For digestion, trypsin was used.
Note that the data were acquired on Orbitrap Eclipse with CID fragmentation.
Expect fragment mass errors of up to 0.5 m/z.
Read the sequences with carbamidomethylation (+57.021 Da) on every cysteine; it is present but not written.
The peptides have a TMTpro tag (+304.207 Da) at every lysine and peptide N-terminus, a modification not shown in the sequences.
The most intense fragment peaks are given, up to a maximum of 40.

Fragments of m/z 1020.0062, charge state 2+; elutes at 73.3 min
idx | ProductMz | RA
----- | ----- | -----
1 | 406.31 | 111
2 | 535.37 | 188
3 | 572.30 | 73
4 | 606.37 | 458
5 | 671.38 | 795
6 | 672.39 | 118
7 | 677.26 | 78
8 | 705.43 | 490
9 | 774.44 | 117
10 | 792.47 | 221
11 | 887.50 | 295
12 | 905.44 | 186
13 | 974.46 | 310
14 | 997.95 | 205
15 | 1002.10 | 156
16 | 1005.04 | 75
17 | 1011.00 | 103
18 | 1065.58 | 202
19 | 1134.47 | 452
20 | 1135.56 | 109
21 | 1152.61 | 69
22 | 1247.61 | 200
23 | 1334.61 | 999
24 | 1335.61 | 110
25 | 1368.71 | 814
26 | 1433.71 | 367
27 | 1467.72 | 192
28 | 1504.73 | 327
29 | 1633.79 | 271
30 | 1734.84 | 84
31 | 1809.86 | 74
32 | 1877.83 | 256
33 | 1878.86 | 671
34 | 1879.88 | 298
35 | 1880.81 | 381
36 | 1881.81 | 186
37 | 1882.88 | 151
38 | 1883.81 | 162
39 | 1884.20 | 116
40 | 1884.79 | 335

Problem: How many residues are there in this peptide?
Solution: It has 15 residues.

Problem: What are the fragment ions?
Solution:
b1	406.31
b2	535.37
y4	572.30
b3	606.37
y5	671.38
y5 M+1	672.39
a4	677.26
b4	705.43
b5-H2O	774.44
b5	792.47
b6-H2O or y7	887.50
b6	905.44
y8	974.46
parent-H2O 2+	1011.00
b7	1065.58
y9	1134.47
y9 M+1	1135.56
b8	1152.61
y10	1247.61
y11	1334.61
y11 M+1	1335.61
b10	1368.71
y12	1433.71
b11	1467.72
y13	1504.73
y14	1633.79

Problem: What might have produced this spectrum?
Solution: TEAVSICSTDVSYFR [0.99]

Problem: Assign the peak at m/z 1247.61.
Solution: mz=1247.61; ion=y10; description=the last 10 residues (ICSTDVSYFR), charge 1+

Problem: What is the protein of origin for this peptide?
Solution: Starvation sensing protein RspB (KY5_0710, A0A291Q2J5), residues 31 to 45.

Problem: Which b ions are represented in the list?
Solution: b1, b2, b3, b4, b5, b6, b7, b8, b10 and b11.